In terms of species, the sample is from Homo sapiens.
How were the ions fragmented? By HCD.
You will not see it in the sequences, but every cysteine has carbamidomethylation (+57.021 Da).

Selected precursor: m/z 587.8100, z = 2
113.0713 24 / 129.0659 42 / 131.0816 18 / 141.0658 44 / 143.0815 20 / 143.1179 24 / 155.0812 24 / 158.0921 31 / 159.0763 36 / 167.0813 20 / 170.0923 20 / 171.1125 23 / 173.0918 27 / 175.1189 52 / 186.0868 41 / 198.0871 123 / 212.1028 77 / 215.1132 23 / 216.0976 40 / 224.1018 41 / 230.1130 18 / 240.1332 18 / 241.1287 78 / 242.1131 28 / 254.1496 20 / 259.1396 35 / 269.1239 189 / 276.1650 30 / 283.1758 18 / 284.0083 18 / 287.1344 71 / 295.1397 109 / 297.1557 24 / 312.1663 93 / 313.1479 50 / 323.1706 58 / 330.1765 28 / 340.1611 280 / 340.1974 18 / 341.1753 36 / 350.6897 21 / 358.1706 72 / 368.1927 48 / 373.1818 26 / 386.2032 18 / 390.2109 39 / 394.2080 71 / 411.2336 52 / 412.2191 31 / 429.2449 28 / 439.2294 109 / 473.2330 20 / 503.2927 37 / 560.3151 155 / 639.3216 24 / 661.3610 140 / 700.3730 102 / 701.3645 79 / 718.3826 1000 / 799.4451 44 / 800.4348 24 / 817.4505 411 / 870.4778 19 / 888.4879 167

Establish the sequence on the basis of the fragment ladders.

The precursor sits at m/z 587.8100 with charge 2+, so the neutral mass is 1173.605 Da.

Start at 19.018 (water plus a proton) and follow the y series from the C-terminus:
y1 175.1189: +156.1011 = R
y2 276.1650: +101.0461 = T
y3 390.2109: +114.0459 = N
y4 503.2927: +113.0818 = L/I
y5 560.3151: +57.0224 = G
y6 661.3610: +101.0459 = T
y7 718.3826: +57.0216 = G
y8 817.4505: +99.0679 = V
y9 888.4879: +71.0374 = A
From the final y ion to the full peptide (MH+): 286.12 = a stretch of undetermined residues

b ladder as read from the N-terminus, with a proton (1.007) as the base:
b(n) 129.0659: +128.0586 = maybe Q, or A + G; order not shown
b(n) 186.0868: +57.0209 = G
b(n) 287.1344: +101.0476 = T
b(n) 358.1706: +71.0362 = A

Partial sequence: [gap 128.0586]GTAVGTGLNTR. Read L as L or I.

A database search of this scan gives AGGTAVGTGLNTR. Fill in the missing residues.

- AG: calculated 128.059, observed 128.0586
Whole peptide: calculated 1173.610 Da, measured 1173.605.

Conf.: 0.99
Fragment ions: b2 129.0659, int. GT-CO 131.0816, int. GT-H2O 141.0658, int. AV-CO 143.1179, int. TA-H2O 155.0812, a3 158.0921, int. GT 159.0763, int. AV 171.1125, int. TA 173.0918, y1 175.1189, b3 186.0868, int. NT-H2O 198.0871, int. GTA-H2O 212.1028, int. NT 216.0976, int. GTA 230.1130, y2-NH3 259.1396, b4-H2O 269.1239, y2 276.1650, b4 287.1344, a5 330.1765, b5-H2O 340.1611, y7-H2O²⁺ 350.6897, b5 358.1706, y3-NH3 373.1818, int. TGLN 386.2032, y3 390.2109, b6-H2O 439.2294, y4 503.2927, y5 560.3151, y6 661.3610, y7-H2O 700.3730, y7 718.3826, y8-H2O 799.4451, y8 817.4505, y9-H2O 870.4778, y9 888.4879